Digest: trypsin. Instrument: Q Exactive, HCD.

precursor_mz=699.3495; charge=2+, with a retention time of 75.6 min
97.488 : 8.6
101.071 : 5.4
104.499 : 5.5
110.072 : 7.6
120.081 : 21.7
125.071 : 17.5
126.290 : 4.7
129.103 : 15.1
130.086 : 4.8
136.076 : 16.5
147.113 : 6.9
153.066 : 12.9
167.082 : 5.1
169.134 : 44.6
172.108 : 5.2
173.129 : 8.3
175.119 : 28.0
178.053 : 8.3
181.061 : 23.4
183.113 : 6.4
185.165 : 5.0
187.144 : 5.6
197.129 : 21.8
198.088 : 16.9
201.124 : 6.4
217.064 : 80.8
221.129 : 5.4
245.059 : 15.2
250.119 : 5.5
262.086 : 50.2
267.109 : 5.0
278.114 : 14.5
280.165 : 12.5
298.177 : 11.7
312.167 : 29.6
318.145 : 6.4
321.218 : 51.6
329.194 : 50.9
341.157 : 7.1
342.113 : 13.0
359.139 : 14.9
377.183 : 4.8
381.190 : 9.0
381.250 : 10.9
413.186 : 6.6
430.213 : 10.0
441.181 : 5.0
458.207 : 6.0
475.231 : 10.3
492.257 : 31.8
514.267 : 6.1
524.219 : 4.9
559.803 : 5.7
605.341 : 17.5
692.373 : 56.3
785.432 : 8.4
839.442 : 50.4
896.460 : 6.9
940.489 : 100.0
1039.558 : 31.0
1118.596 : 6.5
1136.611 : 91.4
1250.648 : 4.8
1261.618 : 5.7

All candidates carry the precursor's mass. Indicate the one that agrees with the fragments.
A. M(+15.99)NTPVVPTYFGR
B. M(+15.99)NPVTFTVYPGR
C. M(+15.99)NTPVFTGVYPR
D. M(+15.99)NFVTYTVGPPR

Answer: B

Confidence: very high
Peak annotations: 120.081 immonium F; 136.076 immonium Y; 169.134 int. PV-CO; 173.129 int. VT-CO; 175.119 y_1; 183.113 int. VT-H2O; 197.129 int. PV; 198.088 b_2-CH4SO; 201.124 int. VT; 245.059 b_2-NH3; 262.086 b_2; 280.165 int. PVT-H2O; 298.177 int. PVT; 312.167 y_3-NH3; 318.145 int. YPG; 329.194 y_3; 342.113 b_3-NH3; 359.139 b_3; 430.213 a_4; 441.181 b_4-NH3; 458.207 b_4; 475.231 y_4-NH3; 492.257 y_4; 559.803 y_10-H2O 2+; 692.373 y_6; 839.442 y_7; 940.489 y_8; 1039.558 y_9; 1118.596 y_10-H2O; 1136.611 y_10; 1250.648 y_11